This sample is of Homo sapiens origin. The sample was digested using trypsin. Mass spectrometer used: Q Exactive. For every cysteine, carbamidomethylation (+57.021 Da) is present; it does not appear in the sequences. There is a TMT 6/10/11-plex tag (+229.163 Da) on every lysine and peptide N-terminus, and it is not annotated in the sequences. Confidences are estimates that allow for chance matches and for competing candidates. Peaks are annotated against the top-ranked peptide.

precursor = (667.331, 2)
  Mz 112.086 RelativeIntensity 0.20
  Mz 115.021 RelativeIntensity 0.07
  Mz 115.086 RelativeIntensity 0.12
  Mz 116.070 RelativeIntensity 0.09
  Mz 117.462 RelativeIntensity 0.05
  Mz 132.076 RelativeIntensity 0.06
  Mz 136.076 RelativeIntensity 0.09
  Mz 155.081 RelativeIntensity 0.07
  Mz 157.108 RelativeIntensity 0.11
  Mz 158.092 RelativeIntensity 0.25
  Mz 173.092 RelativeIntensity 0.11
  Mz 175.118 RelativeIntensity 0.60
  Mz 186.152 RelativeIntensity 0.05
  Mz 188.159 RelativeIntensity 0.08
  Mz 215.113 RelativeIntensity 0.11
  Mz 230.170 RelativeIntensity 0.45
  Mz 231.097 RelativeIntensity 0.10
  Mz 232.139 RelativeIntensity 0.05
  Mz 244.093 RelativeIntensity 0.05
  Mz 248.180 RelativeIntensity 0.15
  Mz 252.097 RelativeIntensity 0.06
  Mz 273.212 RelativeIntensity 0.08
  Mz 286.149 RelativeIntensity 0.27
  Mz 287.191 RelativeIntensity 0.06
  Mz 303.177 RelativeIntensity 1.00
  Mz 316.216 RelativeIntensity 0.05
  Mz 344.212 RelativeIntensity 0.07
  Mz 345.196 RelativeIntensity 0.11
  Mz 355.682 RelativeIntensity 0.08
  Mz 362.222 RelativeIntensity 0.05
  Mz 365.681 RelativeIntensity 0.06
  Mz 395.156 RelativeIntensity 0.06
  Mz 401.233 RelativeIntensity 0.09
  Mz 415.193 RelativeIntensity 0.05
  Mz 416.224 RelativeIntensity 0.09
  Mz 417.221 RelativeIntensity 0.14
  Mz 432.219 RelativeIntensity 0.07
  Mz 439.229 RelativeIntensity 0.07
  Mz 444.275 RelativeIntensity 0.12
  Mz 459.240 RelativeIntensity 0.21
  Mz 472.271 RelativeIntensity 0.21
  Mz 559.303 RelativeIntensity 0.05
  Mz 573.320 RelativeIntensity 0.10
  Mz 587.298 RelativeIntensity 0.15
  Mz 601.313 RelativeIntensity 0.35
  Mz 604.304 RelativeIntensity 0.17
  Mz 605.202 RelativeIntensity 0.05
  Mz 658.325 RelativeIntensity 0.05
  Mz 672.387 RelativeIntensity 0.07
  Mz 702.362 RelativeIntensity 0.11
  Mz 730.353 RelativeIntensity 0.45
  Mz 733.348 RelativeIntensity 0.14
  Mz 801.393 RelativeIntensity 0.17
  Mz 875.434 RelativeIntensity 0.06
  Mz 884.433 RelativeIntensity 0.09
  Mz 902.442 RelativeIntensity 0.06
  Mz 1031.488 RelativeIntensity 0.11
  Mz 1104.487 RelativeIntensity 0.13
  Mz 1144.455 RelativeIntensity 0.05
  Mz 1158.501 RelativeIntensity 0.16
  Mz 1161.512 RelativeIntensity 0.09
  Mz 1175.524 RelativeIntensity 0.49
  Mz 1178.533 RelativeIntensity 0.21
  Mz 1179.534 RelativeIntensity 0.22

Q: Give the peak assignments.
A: 175.118 y1 +R, 232.139 y2 +G, 303.177 y3 +A, 432.219 y4 +E, 604.304 y6 +AT, 733.348 y7 +E, 287.191 b1 +G, 344.212 b2 +G, 401.233 b3 +G, 472.271 b4 +A, 601.313 b5 +E, 730.353 b6 +E, 801.393 b7 +A, 902.442 b8 +T, 1031.488 b9 +E, 157.108 y1-18, 158.092 y1-17, 215.113 y2-17, 286.149 y3-17, 415.193 y4-17, 884.433 b8-18, 316.216 a2, 444.275 a4, 573.320 a5, 702.362 a6, 658.325 parent-18^2, 155.081 internal AT-18, 173.092 internal AT, 231.097 internal TE, 112.086 immonium R-17, 230.170 whole tag

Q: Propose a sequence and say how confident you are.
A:
1. GGGAEEATEAGR - 99%